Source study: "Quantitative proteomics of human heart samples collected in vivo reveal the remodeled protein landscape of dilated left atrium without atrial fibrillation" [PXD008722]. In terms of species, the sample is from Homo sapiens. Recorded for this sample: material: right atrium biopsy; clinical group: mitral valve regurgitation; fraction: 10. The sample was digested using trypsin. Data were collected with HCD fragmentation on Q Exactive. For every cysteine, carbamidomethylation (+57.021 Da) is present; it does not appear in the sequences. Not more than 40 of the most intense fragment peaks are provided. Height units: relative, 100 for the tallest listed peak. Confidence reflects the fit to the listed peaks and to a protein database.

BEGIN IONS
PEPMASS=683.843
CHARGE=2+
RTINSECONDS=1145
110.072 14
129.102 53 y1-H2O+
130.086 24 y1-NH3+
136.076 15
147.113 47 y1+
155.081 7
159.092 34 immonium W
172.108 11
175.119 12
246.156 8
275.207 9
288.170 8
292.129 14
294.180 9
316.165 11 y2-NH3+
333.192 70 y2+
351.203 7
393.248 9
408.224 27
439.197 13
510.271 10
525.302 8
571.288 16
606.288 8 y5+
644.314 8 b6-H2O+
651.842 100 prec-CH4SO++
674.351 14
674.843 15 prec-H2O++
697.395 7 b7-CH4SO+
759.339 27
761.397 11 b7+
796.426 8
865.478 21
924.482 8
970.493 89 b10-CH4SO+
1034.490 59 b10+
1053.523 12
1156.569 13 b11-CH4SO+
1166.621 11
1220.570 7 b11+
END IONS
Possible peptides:
1. IRM[Oxidation]TSGVTGDWK [good]
Modified residues: oxidation on M3 | Chemical formula: C58H95N17O19S | Monoisotopic mass: 1365.6711 Da | Bond coverage: 3 of 11 | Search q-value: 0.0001 | Protein's organism: Homo sapiens | Measured neutral mass: 1365.671 Da | Order taken from the database: I1-V7, T8-D10